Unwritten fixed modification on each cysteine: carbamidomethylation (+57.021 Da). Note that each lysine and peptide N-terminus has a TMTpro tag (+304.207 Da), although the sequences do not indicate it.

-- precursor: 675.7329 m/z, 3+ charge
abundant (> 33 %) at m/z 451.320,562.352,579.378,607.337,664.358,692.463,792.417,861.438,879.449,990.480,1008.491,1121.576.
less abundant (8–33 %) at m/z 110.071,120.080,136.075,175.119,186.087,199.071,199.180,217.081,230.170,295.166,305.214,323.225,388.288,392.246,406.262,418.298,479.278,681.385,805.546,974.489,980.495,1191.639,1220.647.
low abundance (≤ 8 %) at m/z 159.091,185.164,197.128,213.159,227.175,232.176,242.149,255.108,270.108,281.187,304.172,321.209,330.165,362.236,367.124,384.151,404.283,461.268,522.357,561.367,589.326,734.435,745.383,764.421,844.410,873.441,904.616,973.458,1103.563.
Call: SSQGQSELVLLQK, 0.99
PTMs: only the fixed ones | Theoretical neutral mass: 2024.1763 Da | Precursor mass error: +0.3 ppm | Bond coverage: 12 of 12 | Species: Mus musculus | Precursor neutral mass: 2024.177 Da
Peak assignments: 451.320: y1 | 579.378: y2 | 692.463: y3 | 805.546: y4 | 904.616: y5 | 392.246: b1 | 479.278: b2 | 607.337: b3 | 664.358: b4 | 792.417: b5 | 879.449: b6 | 1008.491: b7 | 1121.576: b8 | 1220.647: b9 | 561.367: y2-H2O | 562.352: y2-NH3 | 461.268: b2-H2O | 589.326: b3-H2O | 861.438: b6-H2O | 990.480: b7-H2O | 1103.563: b8-H2O | 764.421: a5 | 980.495: a7 | 185.164: int(LV-CO) | 186.087: int(QG) | 199.071: int(SE-H2O) | 199.180: int(LL-CO) | 213.159: int(LV) | 217.081: int(SE) | 227.175: int(LL) | 242.149: int(LQ) | 330.165: int(SEL) | 305.214: cleaved tag

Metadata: The sample under study is from Mus musculus. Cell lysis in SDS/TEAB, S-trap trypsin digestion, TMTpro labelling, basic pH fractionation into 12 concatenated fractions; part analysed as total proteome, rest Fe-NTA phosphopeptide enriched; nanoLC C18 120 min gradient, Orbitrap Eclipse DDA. Sample details: material: chondrocytes; extract: total protein (unenriched); fraction: 07. The proteins had been digested by trypsin.